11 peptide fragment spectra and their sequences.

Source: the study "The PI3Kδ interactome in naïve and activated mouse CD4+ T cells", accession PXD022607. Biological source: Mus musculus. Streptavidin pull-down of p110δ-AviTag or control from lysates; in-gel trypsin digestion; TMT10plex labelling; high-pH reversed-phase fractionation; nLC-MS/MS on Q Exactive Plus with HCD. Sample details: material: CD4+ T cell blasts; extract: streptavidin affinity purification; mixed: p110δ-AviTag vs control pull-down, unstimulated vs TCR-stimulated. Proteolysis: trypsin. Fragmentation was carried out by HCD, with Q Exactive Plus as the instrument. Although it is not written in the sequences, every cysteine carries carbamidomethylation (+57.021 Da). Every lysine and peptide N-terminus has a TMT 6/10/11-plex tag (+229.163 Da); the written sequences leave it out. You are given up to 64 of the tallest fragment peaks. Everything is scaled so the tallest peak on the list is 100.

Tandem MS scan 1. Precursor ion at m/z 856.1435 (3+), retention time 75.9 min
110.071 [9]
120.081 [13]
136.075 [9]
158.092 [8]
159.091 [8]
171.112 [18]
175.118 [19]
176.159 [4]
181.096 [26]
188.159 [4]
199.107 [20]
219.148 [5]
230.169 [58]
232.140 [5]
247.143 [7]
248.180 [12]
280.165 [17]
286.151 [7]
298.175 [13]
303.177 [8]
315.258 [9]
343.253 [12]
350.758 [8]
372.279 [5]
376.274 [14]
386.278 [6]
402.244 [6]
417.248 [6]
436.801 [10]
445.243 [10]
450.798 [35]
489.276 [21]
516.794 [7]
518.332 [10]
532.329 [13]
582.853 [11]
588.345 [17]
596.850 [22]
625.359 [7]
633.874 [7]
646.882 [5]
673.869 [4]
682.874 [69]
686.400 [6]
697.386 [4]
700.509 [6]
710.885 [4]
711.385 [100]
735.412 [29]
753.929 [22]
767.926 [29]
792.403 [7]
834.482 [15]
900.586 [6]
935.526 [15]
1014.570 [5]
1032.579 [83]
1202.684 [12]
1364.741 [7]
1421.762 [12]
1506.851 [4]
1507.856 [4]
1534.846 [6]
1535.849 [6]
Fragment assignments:
175.12 y1
232.14 y2
303.18 y3
402.24 y4
489.28 y5
588.35 y6
735.41 y7
834.48 y8
935.53 y9
1032.58 y10
516.79 y10 2+
1202.68 y12
343.25 b1
700.51 b2
350.76 b2 2+
386.28 b3 2+
900.59 b4
450.80 b4 2+
532.33 b5 2+
596.85 b6 2+
625.36 b7 2+
1364.74 b8
682.87 b8 2+
1421.76 b9
711.39 b9 2+
1534.85 b10
767.93 b10 2+
158.09 y1-NH3
286.15 y3-NH3
1014.57 y10-H2O
673.87 b8-H2O 2+
315.26 a1
1506.85 a10
171.11 int GI
181.10 int PT-H2O
199.11 int PT
219.15 int VF-CO
247.14 int VF
280.17 int PTV-H2O
298.18 int PTV
445.24 int PTVF
120.08 imm F
136.08 imm Y
230.17 cleaved tag
1507.86 a10 13C
1535.85 b10 13C
Putative peptide: IKAEYEGDGIPTVFVSVAGR (99%)
Modified residues: only the fixed ones
Calculated monoisotopic mass: 2565.4208 Da
Organism: Mus musculus
Precursor neutral mass: 2565.409 Da
Residues the ladder does not order: none

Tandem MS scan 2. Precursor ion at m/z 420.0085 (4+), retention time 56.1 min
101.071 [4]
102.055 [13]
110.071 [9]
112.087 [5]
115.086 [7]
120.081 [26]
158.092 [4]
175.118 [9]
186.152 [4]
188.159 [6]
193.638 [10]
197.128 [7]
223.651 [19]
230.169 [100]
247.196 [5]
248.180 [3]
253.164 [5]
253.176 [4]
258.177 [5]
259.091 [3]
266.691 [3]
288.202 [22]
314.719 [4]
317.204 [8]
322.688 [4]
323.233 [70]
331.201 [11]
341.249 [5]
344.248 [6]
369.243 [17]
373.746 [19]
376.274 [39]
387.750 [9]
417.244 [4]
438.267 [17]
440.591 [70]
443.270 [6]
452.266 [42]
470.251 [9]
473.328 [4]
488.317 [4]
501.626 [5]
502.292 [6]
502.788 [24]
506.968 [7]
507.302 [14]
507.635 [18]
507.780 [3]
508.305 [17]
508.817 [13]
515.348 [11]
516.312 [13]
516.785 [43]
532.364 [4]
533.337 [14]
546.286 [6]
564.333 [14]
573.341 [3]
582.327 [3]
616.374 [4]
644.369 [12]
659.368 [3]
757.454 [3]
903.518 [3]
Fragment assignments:
376.27 y1
266.69 y2 2+
323.23 y3 2+
508.82 y6 2+
193.64 b1 2+
533.34 b2
331.20 b3 2+
903.52 b5
452.27 b5 2+
516.79 b6 2+
515.35 y2-NH3
258.18 y2-NH3 2+
314.72 y3-NH3 2+
516.31 b2-NH3
644.37 b3-NH3
322.69 b3-NH3 2+
757.45 b4-NH3
507.78 b6-H2O 2+
259.09 int EE
101.07 imm Q
102.06 imm E
112.09 imm R-NH3
120.08 imm F
230.17 cleaved tag
Putative peptide: RFQLEELRK (99%)
Modified residues: only the fixed ones
Calculated monoisotopic mass: 1676.0139 Da
Organism: Mus musculus
Precursor neutral mass: 1676.005 Da
Residues the ladder does not order: L4-E5

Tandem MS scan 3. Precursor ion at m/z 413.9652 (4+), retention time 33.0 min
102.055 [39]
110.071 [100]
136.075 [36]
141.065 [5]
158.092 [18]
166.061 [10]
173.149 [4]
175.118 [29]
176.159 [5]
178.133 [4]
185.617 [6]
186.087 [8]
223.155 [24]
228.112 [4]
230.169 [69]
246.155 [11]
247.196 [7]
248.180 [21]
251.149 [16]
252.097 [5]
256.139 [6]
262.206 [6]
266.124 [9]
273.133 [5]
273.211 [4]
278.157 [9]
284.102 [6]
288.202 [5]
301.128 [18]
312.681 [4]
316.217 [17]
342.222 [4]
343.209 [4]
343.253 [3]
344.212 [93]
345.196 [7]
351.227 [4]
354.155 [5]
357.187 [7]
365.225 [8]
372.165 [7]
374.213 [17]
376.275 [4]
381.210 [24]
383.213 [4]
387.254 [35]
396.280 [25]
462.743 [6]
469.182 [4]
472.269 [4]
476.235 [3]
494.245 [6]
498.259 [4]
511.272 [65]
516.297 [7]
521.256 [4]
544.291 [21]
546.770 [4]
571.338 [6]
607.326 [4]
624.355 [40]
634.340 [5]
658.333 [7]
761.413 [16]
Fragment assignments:
175.12 y1
246.16 y2
374.21 y3
511.27 y4
256.14 y4 2+
624.36 y5
312.68 y5 2+
761.41 y6
381.21 y6 2+
462.74 y7 2+
498.26 y8 2+
344.21 b1
544.29 b3
658.33 b4
158.09 y1-NH3
357.19 y3-NH3
494.25 y4-NH3
607.33 y5-NH3
546.77 y9-NH3 2+
316.22 a1
387.25 a2
516.30 a3
186.09 int NA
223.16 int HI-CO
251.15 int HI
266.12 int HQ
273.13 int YH-CO
301.13 int YH
372.17 int AYH
102.06 imm E
110.07 imm H
136.08 imm Y
230.17 cleaved tag
Putative peptide: NAENAYHIHQAR (99%)
Modified residues: only the fixed ones
Calculated monoisotopic mass: 1651.8382 Da
Organism: Mus musculus
Precursor neutral mass: 1651.832 Da
Residues the ladder does not order: A2-E3

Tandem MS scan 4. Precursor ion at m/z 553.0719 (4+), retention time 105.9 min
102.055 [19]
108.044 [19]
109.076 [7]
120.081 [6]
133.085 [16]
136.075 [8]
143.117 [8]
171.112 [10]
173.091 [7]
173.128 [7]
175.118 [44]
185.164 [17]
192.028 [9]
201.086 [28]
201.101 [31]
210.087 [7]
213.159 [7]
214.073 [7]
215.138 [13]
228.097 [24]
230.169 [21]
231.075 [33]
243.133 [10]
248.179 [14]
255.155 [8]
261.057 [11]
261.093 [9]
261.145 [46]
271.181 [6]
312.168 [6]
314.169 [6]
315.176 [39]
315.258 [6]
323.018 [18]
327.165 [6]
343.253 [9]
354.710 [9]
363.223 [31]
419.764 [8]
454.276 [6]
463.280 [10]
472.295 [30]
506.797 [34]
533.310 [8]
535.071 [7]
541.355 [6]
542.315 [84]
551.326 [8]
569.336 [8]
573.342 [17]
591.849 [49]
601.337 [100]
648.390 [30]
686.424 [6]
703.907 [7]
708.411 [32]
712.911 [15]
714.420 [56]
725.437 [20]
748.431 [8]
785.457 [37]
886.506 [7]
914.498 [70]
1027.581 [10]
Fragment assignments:
175.12 y1
541.36 y4
271.18 y4 2+
725.44 y6
363.22 y6 2+
419.76 y7 2+
463.28 y8 2+
506.80 y9 2+
542.32 y10 2+
591.85 y11 2+
648.39 y12 2+
712.91 y13 2+
748.43 y14 2+
343.25 b1
472.30 b2
601.34 b3
714.42 b4
785.46 b5
914.50 b6
1027.58 b7
708.41 y6-NH3
354.71 y6-NH3 2+
454.28 y8-H2O 2+
533.31 y10-H2O 2+
703.91 y13-H2O 2+
315.26 a1
573.34 a3
686.42 a4
886.51 a6
143.12 int VA-CO
171.11 int VA
173.09 int AE-CO
185.16 int LV-CO
201.09 int AE
213.16 int LV
215.14 int EI-CO
243.13 int EI
314.17 int EIA
551.33 int PSPLR
102.06 imm E
230.17 cleaved tag
Putative peptide: LEEIAELVASSLPSPLRR (99%)
Modified residues: only the fixed ones
Calculated monoisotopic mass: 2208.2681 Da
Organism: Mus musculus
Precursor neutral mass: 2208.258 Da
Residues the ladder does not order: P13-S14, P15-R17

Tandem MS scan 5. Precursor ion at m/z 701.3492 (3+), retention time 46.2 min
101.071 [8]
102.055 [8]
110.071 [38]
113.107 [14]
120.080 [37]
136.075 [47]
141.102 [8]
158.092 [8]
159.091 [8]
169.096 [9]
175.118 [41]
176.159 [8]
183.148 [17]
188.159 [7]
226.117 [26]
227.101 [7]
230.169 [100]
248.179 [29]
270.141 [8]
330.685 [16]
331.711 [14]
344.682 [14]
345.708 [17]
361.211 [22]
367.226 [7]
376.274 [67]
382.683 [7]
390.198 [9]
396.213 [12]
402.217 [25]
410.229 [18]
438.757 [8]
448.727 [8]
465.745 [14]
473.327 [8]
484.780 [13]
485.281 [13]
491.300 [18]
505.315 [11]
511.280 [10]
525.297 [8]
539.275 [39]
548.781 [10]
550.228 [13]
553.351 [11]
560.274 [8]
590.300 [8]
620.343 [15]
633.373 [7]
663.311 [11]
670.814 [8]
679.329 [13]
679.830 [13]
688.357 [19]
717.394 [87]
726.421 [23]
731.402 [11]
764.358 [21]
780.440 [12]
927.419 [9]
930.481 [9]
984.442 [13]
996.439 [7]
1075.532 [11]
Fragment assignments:
175.12 y1
726.42 y6
402.22 b2
539.28 b3
270.14 b3 2+
448.73 b6 2+
158.09 y1-NH3
731.40 b5-H2O
511.28 a3
101.07 imm Q
102.06 imm E
110.07 imm H
120.08 imm F
230.17 cleaved tag
Putative peptide: GDHPIM(ox)M(ox)GFEPLVNQR (90%)
Modified residues: oxidation on M6 and oxidation on M7
Calculated monoisotopic mass: 2101.0288 Da
Organism: Mus musculus
Precursor neutral mass: 2101.026 Da
Residues the ladder does not order: G1-D2, P4-M6, M7-E10, P11-Q15

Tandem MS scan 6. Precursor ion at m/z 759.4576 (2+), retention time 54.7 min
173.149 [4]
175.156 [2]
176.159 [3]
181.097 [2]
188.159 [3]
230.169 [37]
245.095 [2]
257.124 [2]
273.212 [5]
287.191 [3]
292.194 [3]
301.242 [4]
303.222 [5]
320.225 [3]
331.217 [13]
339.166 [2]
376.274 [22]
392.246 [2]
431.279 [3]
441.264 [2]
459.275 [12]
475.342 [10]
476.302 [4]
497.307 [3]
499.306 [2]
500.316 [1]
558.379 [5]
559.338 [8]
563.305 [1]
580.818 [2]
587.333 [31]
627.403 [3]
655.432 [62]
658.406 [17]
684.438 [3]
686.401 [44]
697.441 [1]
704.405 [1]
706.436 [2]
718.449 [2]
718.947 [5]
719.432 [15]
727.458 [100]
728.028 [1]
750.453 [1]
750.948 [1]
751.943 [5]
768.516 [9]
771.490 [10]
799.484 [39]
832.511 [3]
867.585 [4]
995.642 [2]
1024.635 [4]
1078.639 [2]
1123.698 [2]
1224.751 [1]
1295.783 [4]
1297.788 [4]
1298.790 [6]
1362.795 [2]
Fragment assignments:
376.27 y1
475.34 y2
719.43 y4
832.51 y5
331.22 b1
459.28 b2
587.33 b3
686.40 b4
799.48 b5
558.38 y3-CH4SO
655.43 y4-CH4SO
768.52 y5-CH4SO
867.59 y6-CH4SO
995.64 y7-CH4SO
1123.70 y8-CH4SO
441.26 b2-H2O
1078.64 b8-CH4SO
303.22 a1
431.28 a2
559.34 a3
658.41 a4
771.49 a5
727.46 prec-CH4SO 2+
750.45 prec-H2O 2+
750.95 prec-NH3 2+
230.17 cleaved tag
Putative peptide: TQQVIPM(ox)VK (99%)
Modified residues: oxidation on M7
Calculated monoisotopic mass: 1516.9053 Da
Organism: Mus musculus
Precursor neutral mass: 1516.901 Da
Residues the ladder does not order: P6-M7

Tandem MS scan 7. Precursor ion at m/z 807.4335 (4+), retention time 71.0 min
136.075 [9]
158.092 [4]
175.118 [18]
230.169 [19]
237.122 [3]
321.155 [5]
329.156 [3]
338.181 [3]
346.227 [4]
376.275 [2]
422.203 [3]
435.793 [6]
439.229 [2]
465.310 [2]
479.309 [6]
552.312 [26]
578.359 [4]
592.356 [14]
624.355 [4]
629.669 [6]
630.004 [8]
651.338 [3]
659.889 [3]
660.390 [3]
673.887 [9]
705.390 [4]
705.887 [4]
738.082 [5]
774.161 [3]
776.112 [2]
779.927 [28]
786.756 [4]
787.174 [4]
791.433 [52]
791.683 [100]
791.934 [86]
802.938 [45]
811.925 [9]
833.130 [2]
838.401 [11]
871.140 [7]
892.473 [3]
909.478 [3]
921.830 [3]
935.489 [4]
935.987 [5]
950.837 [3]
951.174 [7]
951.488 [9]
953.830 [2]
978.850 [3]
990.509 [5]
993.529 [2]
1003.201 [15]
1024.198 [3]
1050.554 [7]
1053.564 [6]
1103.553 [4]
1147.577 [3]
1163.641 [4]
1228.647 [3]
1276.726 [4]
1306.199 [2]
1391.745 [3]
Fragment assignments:
175.12 y1
338.18 y2
439.23 y3
552.31 y4
838.40 y7
951.49 y8
1050.55 y9
1163.64 y10
1276.73 y11
1391.75 y12
802.94 y14 2+
990.51 y17 2+
1103.55 y19 2+
921.83 y22 3+
950.84 y23 3+
624.36 b7 2+
705.89 b8 2+
811.93 b10 2+
892.47 b20 3+
158.09 y1-NH3
321.16 y2-NH3
422.20 y3-NH3
909.48 b12-H2O 2+
791.43 prec-CH4SO 4+
329.16 int DGR
136.08 imm Y
230.17 cleaved tag
791.68 prec-CH4SO 4+ 13C
791.93 prec-CH4SO 4+ 13C2
951.17 y23 3+ 13C
Putative peptide: M(ox)SLKSPEYPDGRDIIVIGNDITYR (99%)
Modified residues: oxidation on M1
Calculated monoisotopic mass: 3225.7109 Da
Organism: Mus musculus
Precursor neutral mass: 3225.705 Da
Residues the ladder does not order: L3-S5, P6-E7, P9-D10, G11-R12, G18-D20

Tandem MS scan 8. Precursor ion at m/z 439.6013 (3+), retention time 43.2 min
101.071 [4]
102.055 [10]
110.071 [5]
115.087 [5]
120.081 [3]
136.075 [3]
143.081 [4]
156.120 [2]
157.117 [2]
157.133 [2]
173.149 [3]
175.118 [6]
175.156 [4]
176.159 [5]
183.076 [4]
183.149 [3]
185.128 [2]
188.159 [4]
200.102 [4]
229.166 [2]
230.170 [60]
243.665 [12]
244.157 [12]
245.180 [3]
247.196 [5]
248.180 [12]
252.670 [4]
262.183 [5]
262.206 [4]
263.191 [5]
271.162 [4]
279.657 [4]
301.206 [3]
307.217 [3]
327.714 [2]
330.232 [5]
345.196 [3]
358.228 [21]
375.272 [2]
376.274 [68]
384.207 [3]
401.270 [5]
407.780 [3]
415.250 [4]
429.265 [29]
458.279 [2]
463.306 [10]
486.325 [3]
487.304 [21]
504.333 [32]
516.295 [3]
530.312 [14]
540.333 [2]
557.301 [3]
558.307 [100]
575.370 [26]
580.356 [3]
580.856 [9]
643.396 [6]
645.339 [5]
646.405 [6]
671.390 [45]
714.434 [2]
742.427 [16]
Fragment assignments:
376.27 y1
504.33 y2
252.67 y2 2+
575.37 y3
646.41 y4
358.23 b1
429.27 b2
558.31 b3
671.39 b4
742.43 b5
486.33 y2-H2O
487.30 y2-NH3
244.16 y2-NH3 2+
330.23 a1
401.27 a2
530.31 a3
643.40 a4
714.43 a5
115.09 int AA-CO
143.08 int AA
157.13 int LA-CO
185.13 int LA
200.10 int AQ
101.07 imm Q
102.06 imm E
230.17 cleaved tag
Putative peptide: QAELAAQK (99%)
Modified residues: only the fixed ones
Calculated monoisotopic mass: 1315.7865 Da
Organism: Mus musculus
Precursor neutral mass: 1315.782 Da
Residues the ladder does not order: none

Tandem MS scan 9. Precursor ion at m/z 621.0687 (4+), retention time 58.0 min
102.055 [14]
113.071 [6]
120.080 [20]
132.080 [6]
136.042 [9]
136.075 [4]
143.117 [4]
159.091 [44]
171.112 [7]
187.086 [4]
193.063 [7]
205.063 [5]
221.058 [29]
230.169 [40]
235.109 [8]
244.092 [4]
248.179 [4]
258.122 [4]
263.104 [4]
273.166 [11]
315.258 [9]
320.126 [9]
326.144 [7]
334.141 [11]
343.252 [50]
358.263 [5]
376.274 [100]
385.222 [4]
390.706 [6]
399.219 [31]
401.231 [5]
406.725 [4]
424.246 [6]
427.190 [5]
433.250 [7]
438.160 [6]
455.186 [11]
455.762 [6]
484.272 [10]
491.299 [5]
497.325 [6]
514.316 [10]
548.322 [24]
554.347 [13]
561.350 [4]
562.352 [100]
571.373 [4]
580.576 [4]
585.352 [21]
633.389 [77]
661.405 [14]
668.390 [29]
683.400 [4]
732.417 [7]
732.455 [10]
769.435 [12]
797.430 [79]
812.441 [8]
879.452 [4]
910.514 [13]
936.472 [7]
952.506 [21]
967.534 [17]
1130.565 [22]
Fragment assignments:
376.27 y1
491.30 y2
548.32 y3
661.41 y4
401.23 b2
514.32 b3
585.35 b4
732.42 b5
879.45 b6
936.47 b7
1130.57 b9
358.26 y1-H2O
120.08 imm F
159.09 imm W
230.17 cleaved tag
Putative peptide: NGIAFM(ox)GPPSQAM(ox)WALGDK (99%)
Modified residues: oxidation on M6 and oxidation on M13
Calculated monoisotopic mass: 2480.2598 Da
Organism: Mus musculus
Precursor neutral mass: 2480.246 Da
Residues the ladder does not order: N1-G2, S10-A15

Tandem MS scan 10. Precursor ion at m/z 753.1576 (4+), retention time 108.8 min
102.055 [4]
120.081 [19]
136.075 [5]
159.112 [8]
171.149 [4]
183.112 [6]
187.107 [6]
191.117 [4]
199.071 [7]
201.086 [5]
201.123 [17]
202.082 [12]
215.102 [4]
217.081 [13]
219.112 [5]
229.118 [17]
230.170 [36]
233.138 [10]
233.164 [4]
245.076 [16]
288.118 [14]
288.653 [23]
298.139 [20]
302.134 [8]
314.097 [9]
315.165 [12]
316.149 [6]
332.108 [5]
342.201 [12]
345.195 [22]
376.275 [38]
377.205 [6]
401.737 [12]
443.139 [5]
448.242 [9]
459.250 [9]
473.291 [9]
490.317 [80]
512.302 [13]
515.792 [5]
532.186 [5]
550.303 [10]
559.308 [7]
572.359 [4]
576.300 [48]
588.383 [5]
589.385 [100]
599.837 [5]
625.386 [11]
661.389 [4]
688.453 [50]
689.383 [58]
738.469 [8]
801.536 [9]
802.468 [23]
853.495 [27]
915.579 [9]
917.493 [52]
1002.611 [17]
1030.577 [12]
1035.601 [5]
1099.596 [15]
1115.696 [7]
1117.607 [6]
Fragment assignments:
376.28 y1
490.32 y2
589.39 y3
688.45 y4
801.54 y5
915.58 y6
1002.61 y7
1115.70 y8
377.21 b1
448.24 b2
576.30 b3
689.38 b4
802.47 b5
917.49 b6
1030.58 b7
1117.61 b8
473.29 y2-NH3
572.36 y3-NH3
512.30 b3-CH4SO
625.39 b4-CH4SO
738.47 b5-CH4SO
853.50 b6-CH4SO
1099.60 b8-H2O
661.39 a4
159.11 int SV-CO
183.11 int LS-H2O
187.11 int SV
191.12 int AF-CO
199.07 int ES-H2O
201.09 int EA
201.12 int LS
202.08 int SN
215.10 int VD
217.08 int ES
219.11 int AF
229.12 int LD
245.08 int DE
288.12 int SEA
298.14 int DLS-H2O
302.13 int SVD
314.10 int DES-H2O
315.17 int LSN
316.15 int DLS
332.11 int DES
342.20 int LLD
102.06 imm E
120.08 imm F
230.17 cleaved tag
Putative peptide: M(ox)AQLLDLSVDESEAFLSNLVVNK (99%)
Modified residues: oxidation on M1
Calculated monoisotopic mass: 3008.6146 Da
Organism: Mus musculus
Precursor neutral mass: 3008.601 Da
Residues the ladder does not order: V9-F15

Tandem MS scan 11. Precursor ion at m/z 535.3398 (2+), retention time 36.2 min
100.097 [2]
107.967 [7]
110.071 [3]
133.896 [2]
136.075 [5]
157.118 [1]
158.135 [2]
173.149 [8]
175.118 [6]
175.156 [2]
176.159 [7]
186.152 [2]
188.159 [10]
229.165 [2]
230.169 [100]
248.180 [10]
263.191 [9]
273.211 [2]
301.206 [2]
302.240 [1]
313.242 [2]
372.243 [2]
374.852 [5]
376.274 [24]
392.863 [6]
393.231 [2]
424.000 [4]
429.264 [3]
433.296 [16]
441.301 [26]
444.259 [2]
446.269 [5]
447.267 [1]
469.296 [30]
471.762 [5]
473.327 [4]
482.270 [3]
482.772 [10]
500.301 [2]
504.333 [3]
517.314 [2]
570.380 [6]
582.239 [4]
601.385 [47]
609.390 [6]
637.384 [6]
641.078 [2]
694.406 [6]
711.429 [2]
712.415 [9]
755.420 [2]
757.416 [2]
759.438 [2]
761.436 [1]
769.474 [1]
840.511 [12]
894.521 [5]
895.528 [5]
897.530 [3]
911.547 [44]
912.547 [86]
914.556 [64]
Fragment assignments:
376.27 y1
473.33 y2
570.38 y3
769.47 y6
301.21 b1
372.24 b2
429.26 b3
500.30 b4
694.41 b6
273.21 a1
230.17 cleaved tag
Putative peptide: AAGAPPK (90%)
Modified residues: only the fixed ones
Calculated monoisotopic mass: 1068.6697 Da
Organism: Mus musculus
Precursor neutral mass: 1068.665 Da
Residues the ladder does not order: none